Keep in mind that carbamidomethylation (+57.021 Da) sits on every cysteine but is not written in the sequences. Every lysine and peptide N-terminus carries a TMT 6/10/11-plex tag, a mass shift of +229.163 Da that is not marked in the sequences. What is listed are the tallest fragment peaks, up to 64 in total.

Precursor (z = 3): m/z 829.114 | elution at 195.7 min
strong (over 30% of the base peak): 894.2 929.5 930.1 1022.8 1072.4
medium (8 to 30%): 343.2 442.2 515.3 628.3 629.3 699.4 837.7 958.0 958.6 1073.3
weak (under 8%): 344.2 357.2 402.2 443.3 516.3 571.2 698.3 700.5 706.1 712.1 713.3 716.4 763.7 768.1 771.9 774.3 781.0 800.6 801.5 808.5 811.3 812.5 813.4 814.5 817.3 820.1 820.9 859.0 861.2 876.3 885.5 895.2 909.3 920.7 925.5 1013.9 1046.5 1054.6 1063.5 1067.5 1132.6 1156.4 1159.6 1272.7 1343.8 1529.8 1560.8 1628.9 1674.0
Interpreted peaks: {"343.2": "y3+", "442.2": "y4+", "571.2": "y5+", "628.3": "y6+", "699.4": "y7+", "812.5": "y8+", "1054.6": "y10+", "402.2": "b2+", "515.3": "b3+", "1132.6": "b10+", "716.4": "b13++", "1560.8": "b14+", "781.0": "b14++", "837.7": "b15++", "894.2": "b16++", "929.5": "b17++", "958.0": "b18++", "1022.8": "b19++", "1072.4": "b20++", "920.7": "b17-H2O++", "443.3": "y4+ isotope", "516.3": "b3+ isotope", "629.3": "y6+ isotope", "700.5": "y7+ isotope", "813.4": "y8+ isotope"}
Peptide call: TALPTSGSSTGELELLAGEVPAR
Match probability: 99%
Modified residues: only the fixed ones; Elemental formula: C104[13C]4H182N27[15N]O38; Share of listed intensity explained: 76%; Cleavages seen: 11 of 22; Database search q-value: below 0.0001; From protein: Epsin-1 (Epn1, O88339); Precursor neutral mass: 2484.320 Da; Residues the ladder does not order: T1-A2, P4-T10, G11-L13, P21-R23

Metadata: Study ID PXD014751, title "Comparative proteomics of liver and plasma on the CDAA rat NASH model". The origin of the sample is Rattus norvegicus. Recorded for this sample: strain: Han Wistar (RjHan:WI); time: 12 weeks on diet; diet: CDAA and CSAA animals mixed in one TMT plex. The peptides come from proteins digested with trypsin. Acquisition: CID on Orbitrap Fusion Lumos. Fragment m/z values are accurate only to about 0.5.